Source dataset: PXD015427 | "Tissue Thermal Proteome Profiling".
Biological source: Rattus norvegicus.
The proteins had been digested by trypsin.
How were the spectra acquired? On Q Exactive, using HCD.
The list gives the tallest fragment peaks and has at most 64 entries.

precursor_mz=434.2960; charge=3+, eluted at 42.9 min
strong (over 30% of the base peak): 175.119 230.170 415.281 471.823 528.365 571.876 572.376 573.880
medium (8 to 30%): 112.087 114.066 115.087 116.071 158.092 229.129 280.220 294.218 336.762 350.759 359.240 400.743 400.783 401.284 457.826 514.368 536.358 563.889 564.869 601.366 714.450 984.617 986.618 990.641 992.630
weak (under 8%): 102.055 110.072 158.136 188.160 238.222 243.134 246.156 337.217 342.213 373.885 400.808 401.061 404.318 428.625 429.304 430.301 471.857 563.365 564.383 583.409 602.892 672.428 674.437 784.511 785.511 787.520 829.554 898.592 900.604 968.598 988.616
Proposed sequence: [TMT6plex]-K[TMT6plex]IELLAR (near certain, 98%)
Calculated monoisotopic mass: 1299.8644 Da
Precursor mass error: +1.4 ppm
Share of listed intensity explained: 49%
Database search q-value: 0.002
Taxon: Rattus norvegicus
Order not fixed by the main ion series: none
Peak identities: immonium E = 102.055; immonium R-NH3 = 112.087; y1-NH3+ = 158.092; y1+ = 175.119; y2-NH3+ = 229.129; intact tag = 230.170; IE internal = 243.134; y2+ = 246.156; b1++ = 294.218; y3-NH3+ = 342.213; b2++ = 350.759; y3+ = 359.240; b3++ = 415.281; b4++ = 471.823; b5++ = 528.365; b6++ = 563.889; y5+ = 601.366; y6+ = 714.450; b3+ = 829.554